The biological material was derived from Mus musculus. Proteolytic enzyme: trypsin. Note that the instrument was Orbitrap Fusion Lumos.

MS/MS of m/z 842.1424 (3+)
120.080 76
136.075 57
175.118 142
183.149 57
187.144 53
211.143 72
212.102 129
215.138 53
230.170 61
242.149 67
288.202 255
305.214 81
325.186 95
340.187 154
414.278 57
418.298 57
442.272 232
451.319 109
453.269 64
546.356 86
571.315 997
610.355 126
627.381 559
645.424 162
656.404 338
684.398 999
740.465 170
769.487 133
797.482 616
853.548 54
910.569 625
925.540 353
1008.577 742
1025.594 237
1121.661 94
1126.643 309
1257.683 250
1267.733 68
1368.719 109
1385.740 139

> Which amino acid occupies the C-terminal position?
Arginine, i.e. R.

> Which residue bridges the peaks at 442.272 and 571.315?
The gap equals 129.043 and corresponds to glutamate (E), which has a residue mass of 129.043.

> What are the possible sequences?
* [TMTpro]-HEIIQTLQMTDGLIPLEIR [confident]

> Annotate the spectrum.
b3 684.398
b2 571.315
b6-H2O 1008.577
y8 910.569
b4 797.482
y5 627.381
b5 925.540
a3 656.404
y10 1126.643
y2 288.202
y11 1257.683
y9 1025.594
b1 442.272
y6 740.465
internal-PLE 340.187
y1 175.118
y12 1385.740
a4 769.487
y5-NH3 610.355
y12-NH3 1368.719
b7-H2O 1121.661
whole tag 305.214
internal-IP 211.143
b8 1267.733
internal-IQ 242.149
internal-IPLE 453.269
internal-IP-CO 183.149
a1 414.278
y7 853.548
internal-TL 215.138
internal-TL-CO 187.144

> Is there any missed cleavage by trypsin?
Zero.

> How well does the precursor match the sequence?
Theory gives m/z 842.1425; the error is then -0.1 ppm.

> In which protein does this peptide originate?
Selenium-binding protein 2 (Selenbp2, Q63836), residues 236 to 254 (shared; other genes: 1).

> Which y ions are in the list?
y1, y2, y5, y6, y7, y8, y9, y10, y11 and y12.